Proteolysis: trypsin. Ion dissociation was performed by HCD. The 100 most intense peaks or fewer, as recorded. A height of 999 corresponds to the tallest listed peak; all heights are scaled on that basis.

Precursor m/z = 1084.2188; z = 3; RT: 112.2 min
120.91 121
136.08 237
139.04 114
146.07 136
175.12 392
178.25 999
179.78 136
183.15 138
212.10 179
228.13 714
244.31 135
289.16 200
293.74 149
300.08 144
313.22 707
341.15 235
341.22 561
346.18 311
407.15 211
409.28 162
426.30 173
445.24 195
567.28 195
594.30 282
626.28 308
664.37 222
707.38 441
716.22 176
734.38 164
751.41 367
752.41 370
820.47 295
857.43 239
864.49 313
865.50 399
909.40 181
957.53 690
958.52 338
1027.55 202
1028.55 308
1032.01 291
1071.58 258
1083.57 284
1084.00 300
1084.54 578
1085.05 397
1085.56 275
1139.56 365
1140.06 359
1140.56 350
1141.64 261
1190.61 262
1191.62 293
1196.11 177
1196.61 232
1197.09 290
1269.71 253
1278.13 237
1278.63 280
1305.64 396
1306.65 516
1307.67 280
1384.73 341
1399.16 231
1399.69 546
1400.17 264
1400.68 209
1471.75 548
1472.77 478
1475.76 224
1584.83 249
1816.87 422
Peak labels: 175.12 is y(1); 289.16 is y(2); 594.30 is y(5); 707.38 is y(6); 820.47 is y(7); 957.53 is y(8); 1141.64 is y(10); 1269.71 is y(11); 1384.73 is y(12); 1471.75 is y(13); 1584.83 is y(14); 1139.56 is y(20)++; 1196.11 is y(21)++; 1399.16 is y(24)++; 228.13 is b(3); 341.22 is b(4); 313.22 is a(4); 407.15 is internal-NEY; 136.08 is imm. Y; 1140.06 is y(20)++ iso1; 1140.56 is y(20)++ iso2; 1196.61 is y(21)++ iso1; 1472.77 is y(13) iso1
Proposed sequence: IGGLINEYLTDDSFQLSDQAIHLLFSANR
Certainty: firm
Could also be: n/a
Modifications: none | Formula: C145H224N38O47 | Intensity explained: 38% | Bond coverage: 16 of 28 | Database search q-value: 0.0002 | Observed mass: 3249.635 Da